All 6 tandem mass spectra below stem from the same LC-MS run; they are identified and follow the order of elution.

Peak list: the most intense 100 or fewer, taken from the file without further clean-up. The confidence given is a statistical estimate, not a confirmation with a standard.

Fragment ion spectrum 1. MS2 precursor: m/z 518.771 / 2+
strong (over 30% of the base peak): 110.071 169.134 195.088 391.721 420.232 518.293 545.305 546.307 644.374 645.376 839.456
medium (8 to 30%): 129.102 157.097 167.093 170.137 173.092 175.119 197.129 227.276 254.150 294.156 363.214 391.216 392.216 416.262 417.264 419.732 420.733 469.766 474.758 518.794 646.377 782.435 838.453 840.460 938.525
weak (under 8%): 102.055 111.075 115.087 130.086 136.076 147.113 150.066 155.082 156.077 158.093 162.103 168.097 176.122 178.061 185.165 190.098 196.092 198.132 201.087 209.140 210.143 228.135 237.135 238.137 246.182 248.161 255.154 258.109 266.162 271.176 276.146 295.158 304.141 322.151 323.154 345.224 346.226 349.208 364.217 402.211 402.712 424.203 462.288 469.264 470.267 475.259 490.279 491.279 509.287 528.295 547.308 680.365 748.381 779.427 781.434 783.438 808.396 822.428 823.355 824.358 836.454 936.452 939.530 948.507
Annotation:
- a2, 173.092
- y1-18, 129.102
- y1, 147.113
- y6, 680.365
- y8, 836.454
- Imm-E, 102.055
- y4, 462.288
- b2, 201.087
- y3, 349.208
- y1-17, 130.086
- b3, 258.109
- y2, 248.161
- y7, 779.427
Putative peptide: AEGVSMITTK [85%] / something else [15%]
Order not fixed by the main ion series: A1-E2, S5-M6

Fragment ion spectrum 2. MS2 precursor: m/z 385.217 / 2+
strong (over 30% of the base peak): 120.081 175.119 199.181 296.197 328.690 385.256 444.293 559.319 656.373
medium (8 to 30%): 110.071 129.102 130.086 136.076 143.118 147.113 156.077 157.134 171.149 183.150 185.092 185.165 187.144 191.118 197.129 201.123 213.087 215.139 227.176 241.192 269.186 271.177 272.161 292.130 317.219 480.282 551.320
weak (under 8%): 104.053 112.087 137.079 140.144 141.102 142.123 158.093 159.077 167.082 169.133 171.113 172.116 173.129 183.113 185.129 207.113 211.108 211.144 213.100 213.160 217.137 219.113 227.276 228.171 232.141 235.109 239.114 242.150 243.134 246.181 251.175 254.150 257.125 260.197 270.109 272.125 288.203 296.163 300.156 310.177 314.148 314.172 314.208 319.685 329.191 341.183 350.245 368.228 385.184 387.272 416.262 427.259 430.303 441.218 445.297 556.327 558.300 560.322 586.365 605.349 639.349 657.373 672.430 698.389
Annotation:
- Imm-F, 120.081
- a2, 191.118
- y1, 147.113
- y5, 551.320
- Imm-Y, 136.076
- y1-18, 129.102
- y3, 317.219
- y1-17, 130.086
- y4, 480.282
- b2, 219.113
- Imm-Y+i, 137.079
- y6, 698.389
- y2, 260.197
- y6-17(2+), 341.183
Putative peptide: AFAYGLK [90%]
Order not fixed by the main ion series: none

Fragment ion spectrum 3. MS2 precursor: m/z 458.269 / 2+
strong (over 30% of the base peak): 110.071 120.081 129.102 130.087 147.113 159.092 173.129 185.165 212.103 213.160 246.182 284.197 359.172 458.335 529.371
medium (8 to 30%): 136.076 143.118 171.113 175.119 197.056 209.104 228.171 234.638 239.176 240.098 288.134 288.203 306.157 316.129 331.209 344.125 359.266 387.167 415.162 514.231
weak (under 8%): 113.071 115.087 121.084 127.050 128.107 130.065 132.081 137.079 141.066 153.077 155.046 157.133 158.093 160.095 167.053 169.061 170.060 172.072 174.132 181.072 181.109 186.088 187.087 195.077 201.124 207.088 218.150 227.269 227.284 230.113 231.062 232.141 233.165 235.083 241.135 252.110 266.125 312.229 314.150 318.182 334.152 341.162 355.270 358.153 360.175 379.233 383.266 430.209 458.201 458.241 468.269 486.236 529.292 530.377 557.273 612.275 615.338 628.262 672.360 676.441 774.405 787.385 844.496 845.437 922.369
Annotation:
- a4, 359.172
- a3, 212.103
- y2, 246.182
- y5, 529.371
- Imm-F, 120.081
- y1, 147.113
- y1-18, 129.102
- int. AVI, 284.197
- y1-17, 130.087
- y3, 359.266
- b3, 240.098
- b4, 387.167
- y2-18, 228.171
- int. D[Dehydrated]AF, 316.129
- int. VIV, 312.229
- int. AVIV, 383.266
- Imm-F+i, 121.084
- y8, 844.496
- b2, 169.061
- y6, 676.441
- a4+i, 360.175
- int. FAV, 318.182
- b6, 557.273
- y5+i, 530.377
- a2, 141.066
Putative peptide: AD[Dehydrated]AFAVIVK [90%]
Order not fixed by the main ion series: A5-V6

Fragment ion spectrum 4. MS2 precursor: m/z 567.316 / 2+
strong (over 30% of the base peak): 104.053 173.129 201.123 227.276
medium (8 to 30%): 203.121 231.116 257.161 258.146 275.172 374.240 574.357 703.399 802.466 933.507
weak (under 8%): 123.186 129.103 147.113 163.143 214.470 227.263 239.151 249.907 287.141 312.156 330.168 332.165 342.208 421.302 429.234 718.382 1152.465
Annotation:
- a2, 173.129
- b2, 201.123
- Imm-M, 104.053
- y7, 802.466
- y6, 703.399
- y8, 933.507
- int. MV-28, 203.121
- y5, 574.357
- y3, 374.240
- y2, 275.172
- y2-17, 258.146
- y2-18, 257.161
- int. MV, 231.116
- int. ESL-18, 312.156
- int. VESL, 429.234
- b3, 332.165
- y1-18, 129.103
- y1, 147.113
- int. ESL, 330.168
Putative peptide: SLMVESLVQK [99%]
Order not fixed by the main ion series: S1-L2, S6-L7

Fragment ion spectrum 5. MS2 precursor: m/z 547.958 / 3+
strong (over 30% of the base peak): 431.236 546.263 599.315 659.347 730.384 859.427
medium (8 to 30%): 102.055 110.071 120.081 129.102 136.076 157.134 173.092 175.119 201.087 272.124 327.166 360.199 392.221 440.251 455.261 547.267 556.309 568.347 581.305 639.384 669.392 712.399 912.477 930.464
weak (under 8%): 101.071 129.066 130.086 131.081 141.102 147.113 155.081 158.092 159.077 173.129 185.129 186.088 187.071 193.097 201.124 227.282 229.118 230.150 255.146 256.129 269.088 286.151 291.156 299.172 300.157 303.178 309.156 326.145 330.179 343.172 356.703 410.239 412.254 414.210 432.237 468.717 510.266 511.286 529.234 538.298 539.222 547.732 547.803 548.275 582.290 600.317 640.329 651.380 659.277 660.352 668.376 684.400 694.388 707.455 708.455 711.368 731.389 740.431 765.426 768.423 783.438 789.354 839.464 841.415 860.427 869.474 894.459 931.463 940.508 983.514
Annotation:
- y5, 546.263
- y4, 431.236
- y6, 659.347
- y7, 730.384
- b6, 599.315
- y8, 859.427
- int. AE, 201.087
- Imm-E, 102.055
- y3, 360.199
- y9, 930.464
- y1, 175.119
- b7, 712.399
- int. PASA, 327.166
- int. AI-28, 157.134
- b6-18, 581.305
- int. PASAI, 440.251
- int. AE-28, 173.092
- b8(2+), 392.221
- int. AEA, 272.124
- b9, 912.477
- y5+i, 547.267
- b8, 783.438
- b7(2+), 356.703
- int. AI, 185.129
- int. AS-28, 131.081
- y6+i, 660.352
- y5-17, 529.234
- y4-17, 414.210
- y7+i, 731.389
- y8-18, 841.415
- int. ID, 229.118
- int. AS, 159.077
- b7-18, 694.388
- b2-17, 256.129
- y2-17, 286.151
- y3-17, 343.172
- y5+2i, 548.275
- b8-18, 765.426
- b6-18(2+), 291.156
- b6(2+), 300.157
- int. GQ, 186.088
- b6-17, 582.290
- y8+i, 860.427
- Imm-Q, 101.071
- b5-18, 510.266
- y9+i, 931.463
- int. PASAIA, 511.286
- y1-17, 158.092
- y4+i, 432.237
- b6+i, 600.317
- y2, 303.178
- a7, 684.400
- int. DA, 187.071
- b10, 983.514
- b2-18, 255.146
- int. ID-28, 201.124
- int. AG, 129.066
- y6(2+), 330.179
Putative peptide: [Carbamyl]-TKPASAIAEAIDAGQR [85%] / something else [15%]
Order not fixed by the main ion series: T1-A6

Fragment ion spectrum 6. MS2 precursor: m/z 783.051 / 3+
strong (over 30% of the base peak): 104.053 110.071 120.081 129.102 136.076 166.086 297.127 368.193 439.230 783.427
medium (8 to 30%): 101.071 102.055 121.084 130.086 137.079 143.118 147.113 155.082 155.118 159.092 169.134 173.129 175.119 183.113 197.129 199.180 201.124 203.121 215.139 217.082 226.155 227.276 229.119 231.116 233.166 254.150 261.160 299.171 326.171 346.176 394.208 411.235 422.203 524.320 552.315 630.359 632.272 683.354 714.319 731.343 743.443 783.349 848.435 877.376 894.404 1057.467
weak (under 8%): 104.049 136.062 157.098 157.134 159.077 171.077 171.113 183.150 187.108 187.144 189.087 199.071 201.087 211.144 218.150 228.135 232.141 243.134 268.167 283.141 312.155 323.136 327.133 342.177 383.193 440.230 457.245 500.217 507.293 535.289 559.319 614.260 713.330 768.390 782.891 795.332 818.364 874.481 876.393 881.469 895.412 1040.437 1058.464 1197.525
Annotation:
- Imm-Y, 136.076
- Imm-F, 120.081
- int. PGVNA, 439.230
- Imm-M, 104.053
- y1, 166.086
- y2, 297.127
- int. PGVN, 368.193
- int. PGVNAI, 552.315
- Imm-E, 102.055
- y8, 848.435
- a2, 203.121
- b8, 894.404
- int. PGV, 254.150
- int. NAI, 299.171
- b9, 1057.467
- b7, 731.343
- b2, 231.116
- b7-17, 714.319
- b8-17, 877.376
- Imm-F+i, 121.084
- b6, 632.272
- Imm-Y+i, 137.079
- b7-18, 713.330
- b9-17, 1040.437
- b6-18, 614.260
- int. IPG, 268.167
- b8+i, 895.412
- b9+i, 1058.464
- int. PGVNA+i, 440.230
- int. GVNA, 342.177
- b8-18, 876.393
Putative peptide: VMAENSVYYLSEIPGVNAIMF [90%]
Order not fixed by the main ion series: V1-M2, A3-S6, L10-I13, P14-I19

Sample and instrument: Proteolysis was carried out with trypsin. Fragmentation | HCD.